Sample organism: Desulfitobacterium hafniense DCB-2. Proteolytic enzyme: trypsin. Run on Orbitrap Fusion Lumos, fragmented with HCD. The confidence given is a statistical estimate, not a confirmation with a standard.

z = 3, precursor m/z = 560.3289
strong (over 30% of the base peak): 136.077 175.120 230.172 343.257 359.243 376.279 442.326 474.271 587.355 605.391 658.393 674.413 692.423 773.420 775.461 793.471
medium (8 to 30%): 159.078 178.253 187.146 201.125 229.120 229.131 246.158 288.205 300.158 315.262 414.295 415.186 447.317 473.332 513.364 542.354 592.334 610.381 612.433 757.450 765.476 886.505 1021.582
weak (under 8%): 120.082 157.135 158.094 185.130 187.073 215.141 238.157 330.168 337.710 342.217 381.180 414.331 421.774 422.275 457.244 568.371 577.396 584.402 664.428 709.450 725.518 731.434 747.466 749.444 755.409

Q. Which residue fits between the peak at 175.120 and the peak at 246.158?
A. They sit 71.038 apart, and that matches alanine (A) (residue mass 71.037).

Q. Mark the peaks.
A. Imm-Y (136.08); internal AL-CO (157.14); y1-NH3 (158.09); internal DA-CO (159.08); y1 (175.12); internal AL (185.13); internal DA (187.07); internal TL-CO (187.15); internal LD-CO (201.13); internal TL (215.14); internal LD (229.12); y2-NH3 (229.13); intact tag (230.17); y2 (246.16); internal LDA (300.16); a1 (315.26); internal TLD (330.17); y3-NH3 (342.22); b1 (343.26); y3 (359.24); a2 (414.33); internal DALD (415.19); b2 (442.33); y4-NH3 (457.24); y4 (474.27); a3 (577.40); y5 (587.36); b3 (605.39); y6 (658.39); a4 (664.43); b4-H2O (674.41); b4 (692.42); y7-H2O (755.41); a5 (765.48); y7 (773.42); b5-H2O (775.46); b5 (793.47); y8 (886.51); b7 (1021.58)

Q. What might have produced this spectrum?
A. [TMT6plex]-IVYSTLDALDLAR
Certainty: 0.99

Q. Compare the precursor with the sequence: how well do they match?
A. Error +8.6 ppm vs. calculated m/z 560.3241.

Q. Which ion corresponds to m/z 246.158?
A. The annotation at m/z 246.158 is y2, which stands for the last 2 residues (AR), charge 1+.